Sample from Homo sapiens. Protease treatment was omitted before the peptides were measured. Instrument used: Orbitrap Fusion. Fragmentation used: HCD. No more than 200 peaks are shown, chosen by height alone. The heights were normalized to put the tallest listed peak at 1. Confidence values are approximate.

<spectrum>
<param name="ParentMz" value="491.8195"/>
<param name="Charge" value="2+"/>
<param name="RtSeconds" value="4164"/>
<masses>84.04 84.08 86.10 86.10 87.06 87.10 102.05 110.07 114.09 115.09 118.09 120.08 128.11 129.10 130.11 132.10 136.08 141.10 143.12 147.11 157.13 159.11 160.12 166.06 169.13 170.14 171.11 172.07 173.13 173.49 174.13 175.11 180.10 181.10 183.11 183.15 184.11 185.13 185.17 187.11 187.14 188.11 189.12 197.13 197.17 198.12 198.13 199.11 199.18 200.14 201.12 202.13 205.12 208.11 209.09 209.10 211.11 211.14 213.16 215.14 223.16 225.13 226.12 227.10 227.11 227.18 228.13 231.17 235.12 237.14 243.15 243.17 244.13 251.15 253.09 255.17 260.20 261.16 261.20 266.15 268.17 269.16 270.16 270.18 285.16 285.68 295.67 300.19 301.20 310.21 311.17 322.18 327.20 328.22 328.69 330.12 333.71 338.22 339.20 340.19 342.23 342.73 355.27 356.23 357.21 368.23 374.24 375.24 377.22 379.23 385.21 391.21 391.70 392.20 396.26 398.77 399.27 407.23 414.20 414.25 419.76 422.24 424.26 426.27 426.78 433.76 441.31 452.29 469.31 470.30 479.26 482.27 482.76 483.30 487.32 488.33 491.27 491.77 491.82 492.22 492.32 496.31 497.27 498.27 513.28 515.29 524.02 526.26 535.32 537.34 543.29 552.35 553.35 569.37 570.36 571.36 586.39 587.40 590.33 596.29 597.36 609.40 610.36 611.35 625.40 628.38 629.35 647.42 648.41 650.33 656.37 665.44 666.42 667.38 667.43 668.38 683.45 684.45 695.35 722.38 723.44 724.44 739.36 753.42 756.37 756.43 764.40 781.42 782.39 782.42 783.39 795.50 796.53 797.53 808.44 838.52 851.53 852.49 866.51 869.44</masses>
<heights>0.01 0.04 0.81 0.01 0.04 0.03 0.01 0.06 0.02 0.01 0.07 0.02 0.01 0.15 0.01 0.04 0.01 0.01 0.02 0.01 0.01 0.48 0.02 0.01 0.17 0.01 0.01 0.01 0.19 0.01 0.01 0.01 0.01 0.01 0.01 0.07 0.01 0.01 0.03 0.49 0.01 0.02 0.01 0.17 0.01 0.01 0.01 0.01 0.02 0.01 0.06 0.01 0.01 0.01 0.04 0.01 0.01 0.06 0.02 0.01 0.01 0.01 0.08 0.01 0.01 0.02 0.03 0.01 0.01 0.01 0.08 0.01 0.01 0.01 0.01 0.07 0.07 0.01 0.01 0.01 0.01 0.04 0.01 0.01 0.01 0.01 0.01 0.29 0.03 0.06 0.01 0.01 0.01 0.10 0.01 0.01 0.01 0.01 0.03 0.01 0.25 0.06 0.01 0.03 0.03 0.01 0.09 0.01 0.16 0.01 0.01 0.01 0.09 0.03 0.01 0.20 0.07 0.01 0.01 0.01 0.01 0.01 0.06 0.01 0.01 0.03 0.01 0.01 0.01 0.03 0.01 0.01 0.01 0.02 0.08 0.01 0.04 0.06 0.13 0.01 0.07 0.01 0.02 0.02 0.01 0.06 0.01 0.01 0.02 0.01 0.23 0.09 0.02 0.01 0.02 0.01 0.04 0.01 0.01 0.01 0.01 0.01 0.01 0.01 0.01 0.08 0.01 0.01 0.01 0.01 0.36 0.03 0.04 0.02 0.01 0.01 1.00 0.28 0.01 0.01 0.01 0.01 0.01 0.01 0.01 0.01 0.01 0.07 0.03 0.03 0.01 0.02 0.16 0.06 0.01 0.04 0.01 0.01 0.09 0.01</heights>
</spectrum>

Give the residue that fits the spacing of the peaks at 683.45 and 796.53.
Here the gap is 113.08, a match for leucine or isoleucine (L/I) with its residue mass of 113.08.

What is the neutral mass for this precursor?
Computed: 981.624 Da. Method: (m/z − 1.00728) × 2.

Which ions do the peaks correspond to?
132.10 = y1 +I | 260.20 = y2 +K | 374.24 = y3 +N | 487.32 = y4 +I | 586.39 = y5 +V | 683.45 = y6 +P | 342.23 = y6(2+) | 796.53 = y7 +I | 398.77 = y7(2+) | 187.11 = b2 +SV | 300.19 = b3 +I | 496.31 = b5 +PV | 609.40 = b6 +I | 723.44 = b7 +N | 426.27 = b8(2+) +K | 114.09 = y1-H2O | 243.17 = y2-NH3 | 356.23 = y3-H2O | 357.21 = y3-NH3 | 469.31 = y4-H2O | 470.30 = y4-NH3 | 569.37 = y5-NH3 | 666.42 = y6-NH3 | 333.71 = y6-NH3(2+) | 379.23 = b4-H2O | 159.11 = a2 | 491.82 = parent(2+) | 169.13 = internal-PV-CO | 183.15 = internal-IP-CO | 185.17 = internal-VI-CO | 197.13 = internal-PV | 200.14 = internal-IN-CO | 211.14 = internal-IP | 213.16 = internal-VI | 228.13 = internal-IN | 243.15 = internal-NK | 310.21 = internal-VIP | 327.20 = internal-VIN | 424.26 = internal-PVIN | 552.35 = internal-PVINK | 84.08 = immonium K-NH3 | 86.10 = immonium L/I | 87.06 = immonium N | 87.10 = immonium L/I iso1 | 160.12 = a2 iso1 | 170.14 = internal-PV-CO iso1 | 188.11 = b2 iso1 | 198.13 = internal-PV iso1 | 261.20 = y2 iso1 | 301.20 = b3 iso1 | 342.73 = y6(2+) iso1 | 375.24 = y3 iso1 | 399.27 = y7(2+) iso1 | 426.78 = b8(2+) iso1 | 488.33 = y4 iso1 | 492.32 = parent(2+) iso1 | 553.35 = internal-PVINK iso1 | 587.40 = y5 iso1 | 667.43 = y6-NH3 iso1 | 684.45 = y6 iso1 | 797.53 = y7 iso1

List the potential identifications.
SVIPVINKI (prob. 99%)
Further peaks fit a co-eluting peptide: SLNGLEVHL, charge 2, m/z 491.27; its peaks: 201.12 = b2 | 269.16 = y2 | 368.23 = y3 | 497.27 = y4 | 610.36 = y5 | 667.38 = y6 | 781.42 = y7